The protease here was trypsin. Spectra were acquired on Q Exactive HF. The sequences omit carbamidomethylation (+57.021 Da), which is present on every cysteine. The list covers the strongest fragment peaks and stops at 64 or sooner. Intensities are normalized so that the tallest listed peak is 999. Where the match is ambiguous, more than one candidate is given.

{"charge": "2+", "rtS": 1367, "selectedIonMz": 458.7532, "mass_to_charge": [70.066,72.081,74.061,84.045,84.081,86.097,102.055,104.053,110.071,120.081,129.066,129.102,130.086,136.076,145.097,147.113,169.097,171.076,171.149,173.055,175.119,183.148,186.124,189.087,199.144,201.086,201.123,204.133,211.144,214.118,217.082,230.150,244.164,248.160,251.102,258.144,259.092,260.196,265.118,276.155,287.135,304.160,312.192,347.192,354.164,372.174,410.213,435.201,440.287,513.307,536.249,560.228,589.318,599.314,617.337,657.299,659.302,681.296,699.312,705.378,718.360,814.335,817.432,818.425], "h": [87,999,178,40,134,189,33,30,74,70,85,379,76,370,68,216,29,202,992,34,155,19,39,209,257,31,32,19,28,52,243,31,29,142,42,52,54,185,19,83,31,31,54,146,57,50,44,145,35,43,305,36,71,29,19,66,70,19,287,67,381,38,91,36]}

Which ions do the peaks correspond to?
{"72.081": "immonium V", "171.149": "a2", "718.360": "y6", "129.102": "y1-H2O", "199.144": "b2", "147.113": "y1", "86.097": "immonium L/I", "347.192": "y3", "84.081": "immonium K-NH3", "817.432": "y7", "276.155": "y2", "130.086": "y1-NH3", "589.318": "y5", "354.164": "internal EEI-H2O", "259.092": "internal EE", "258.144": "y2-H2O", "372.174": "internal EEI", "84.045": "immonium E-H2O", "102.055": "immonium E", "201.086": "internal AE"}

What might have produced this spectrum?
- VVEEIAEK [very strong, 99%]
Probable second peptide in the scan: TDYTMER, charge 2, m/z 458.20; its peaks: y1 175.119, b2 217.082, y2 304.160, y3 435.201, y4 536.249, y5 699.312, y6 814.335